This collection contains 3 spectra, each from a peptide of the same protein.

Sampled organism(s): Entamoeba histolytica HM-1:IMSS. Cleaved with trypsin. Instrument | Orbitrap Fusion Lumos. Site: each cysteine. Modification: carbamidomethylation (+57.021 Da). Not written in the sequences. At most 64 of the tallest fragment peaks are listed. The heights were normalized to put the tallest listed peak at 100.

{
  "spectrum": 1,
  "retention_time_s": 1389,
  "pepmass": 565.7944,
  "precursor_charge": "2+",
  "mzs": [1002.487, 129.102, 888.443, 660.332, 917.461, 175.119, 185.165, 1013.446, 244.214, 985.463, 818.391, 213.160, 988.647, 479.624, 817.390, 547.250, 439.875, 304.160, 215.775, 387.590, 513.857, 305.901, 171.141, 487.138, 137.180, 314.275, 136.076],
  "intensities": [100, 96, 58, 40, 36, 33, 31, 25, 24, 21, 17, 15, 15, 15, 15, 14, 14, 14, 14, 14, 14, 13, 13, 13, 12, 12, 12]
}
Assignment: KNEVLNEER
Reliability: 0.99
Fragment ions: y1 = 175.119, y2 = 304.160, y4 = 547.250, y5 = 660.332, y7 = 888.443, y8 = 1002.487, y8-NH3 = 985.463

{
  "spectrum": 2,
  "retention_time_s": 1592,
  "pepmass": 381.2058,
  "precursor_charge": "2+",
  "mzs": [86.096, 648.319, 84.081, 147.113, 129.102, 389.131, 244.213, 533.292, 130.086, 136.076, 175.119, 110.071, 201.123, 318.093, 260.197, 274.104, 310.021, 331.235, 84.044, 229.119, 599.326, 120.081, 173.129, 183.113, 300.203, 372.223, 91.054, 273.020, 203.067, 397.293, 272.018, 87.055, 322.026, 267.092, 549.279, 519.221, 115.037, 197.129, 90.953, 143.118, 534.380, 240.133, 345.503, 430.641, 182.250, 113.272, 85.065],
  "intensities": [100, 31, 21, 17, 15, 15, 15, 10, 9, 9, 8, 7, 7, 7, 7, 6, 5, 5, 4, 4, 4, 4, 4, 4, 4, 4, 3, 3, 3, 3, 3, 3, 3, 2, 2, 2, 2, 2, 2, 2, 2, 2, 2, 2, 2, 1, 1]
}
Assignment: IDSDAIK
Reliability: 0.98
Fragment ions: y1 = 147.113, y2 = 260.197, y3 = 331.235, y5 = 533.292, y6 = 648.319, b2 = 229.119, y1-H2O = 129.102, y1-NH3 = 130.086, a2 = 201.123, int(DS) = 203.067, int(SDA) = 274.104, int(DSD) = 318.093, int(DSDA) = 389.131, imm K-NH3 = 84.081, imm L/I = 86.096

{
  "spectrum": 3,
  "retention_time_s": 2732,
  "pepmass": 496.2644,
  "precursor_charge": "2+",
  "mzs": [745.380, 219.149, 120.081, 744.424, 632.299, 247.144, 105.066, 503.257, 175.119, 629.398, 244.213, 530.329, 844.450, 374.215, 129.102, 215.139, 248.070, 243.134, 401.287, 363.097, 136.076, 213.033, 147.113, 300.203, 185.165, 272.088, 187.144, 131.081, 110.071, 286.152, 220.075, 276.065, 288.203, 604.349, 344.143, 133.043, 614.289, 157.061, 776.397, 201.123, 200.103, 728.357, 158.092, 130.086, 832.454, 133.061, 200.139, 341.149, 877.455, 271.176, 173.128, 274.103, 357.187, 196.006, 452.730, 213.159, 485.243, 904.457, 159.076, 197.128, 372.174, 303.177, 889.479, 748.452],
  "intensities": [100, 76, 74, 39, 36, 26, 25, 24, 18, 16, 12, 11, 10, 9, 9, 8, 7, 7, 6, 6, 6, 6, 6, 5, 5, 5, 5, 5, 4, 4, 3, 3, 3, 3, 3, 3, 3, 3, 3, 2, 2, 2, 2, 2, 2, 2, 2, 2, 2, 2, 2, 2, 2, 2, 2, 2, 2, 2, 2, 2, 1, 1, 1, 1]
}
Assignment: FVLEEAQR
Reliability: 0.99
Fragment ions: y1 = 175.119, y2 = 303.177, y3 = 374.215, y4 = 503.257, y5 = 632.299, y6 = 745.380, y7 = 844.450, b2 = 247.144, y1-NH3 = 158.092, y2-NH3 = 286.152, y3-NH3 = 357.187, y4-H2O = 485.243, y5-H2O = 614.289, y6-NH3 = 728.357, a2 = 219.149, int(VL-CO) = 185.165, int(AQ) = 200.103, int(VL) = 213.159, int(LE-CO) = 215.139, int(LE) = 243.134, int(LEE) = 372.174, imm F = 120.081
Looks chimeric with: SCDVELIR/2 at m/z 496.25, with b2 = 248.070, y2 = 288.203, b3 = 363.097, y3 = 401.287, y4 = 530.329, y5 = 629.398, y6 = 744.424, y7 = 904.457

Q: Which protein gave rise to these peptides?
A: Oxysterol binding protein, putative (EHI_074110, C4M300).

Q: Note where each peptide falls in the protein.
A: IDSDAIK (7-13), FVLEEAQR (341-348), KNEVLNEER (405-413).

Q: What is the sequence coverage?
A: covered=24; length=490 residues; coverage=5%